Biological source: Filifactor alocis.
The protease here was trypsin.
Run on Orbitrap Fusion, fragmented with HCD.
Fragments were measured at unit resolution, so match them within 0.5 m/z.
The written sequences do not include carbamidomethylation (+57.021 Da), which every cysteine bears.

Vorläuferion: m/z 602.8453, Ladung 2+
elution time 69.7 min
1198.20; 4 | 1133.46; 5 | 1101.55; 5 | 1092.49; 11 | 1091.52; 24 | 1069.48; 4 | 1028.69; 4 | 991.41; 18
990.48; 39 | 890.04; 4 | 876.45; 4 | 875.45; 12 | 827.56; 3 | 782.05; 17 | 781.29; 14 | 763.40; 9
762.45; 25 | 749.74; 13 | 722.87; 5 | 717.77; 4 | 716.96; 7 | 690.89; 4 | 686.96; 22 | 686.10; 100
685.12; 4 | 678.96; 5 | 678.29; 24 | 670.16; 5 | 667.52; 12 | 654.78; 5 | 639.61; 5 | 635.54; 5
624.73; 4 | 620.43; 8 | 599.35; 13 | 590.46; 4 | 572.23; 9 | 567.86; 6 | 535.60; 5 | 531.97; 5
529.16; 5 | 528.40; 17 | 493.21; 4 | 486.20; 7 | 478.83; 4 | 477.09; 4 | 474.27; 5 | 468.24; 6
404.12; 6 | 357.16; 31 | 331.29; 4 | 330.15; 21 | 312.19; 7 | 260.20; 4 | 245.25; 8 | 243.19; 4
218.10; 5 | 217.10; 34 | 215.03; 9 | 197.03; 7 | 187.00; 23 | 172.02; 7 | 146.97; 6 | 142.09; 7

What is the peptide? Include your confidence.
ITDLYIEPIK
Chance of being right: 0.99

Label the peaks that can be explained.
146.97: y1, 260.20: y2, 357.16: y3, 486.20: y4, 599.35: y5, 762.45: y6, 875.45: y7, 990.48: y8, 1091.52: y9, 215.03: b2, 330.15: b3, 243.19: y2-NH3, 468.24: y4-H2O, 197.03: b2-H2O, 312.19: b3-H2O, 187.00: a2, 763.40: y6 isotope, 876.45: y7 isotope, 991.41: y8 isotope, 1092.49: y9 isotope

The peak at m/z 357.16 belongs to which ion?
m/z: 357.16 | Ion: y3 | Description: the last 3 residues (PIK), charge 1+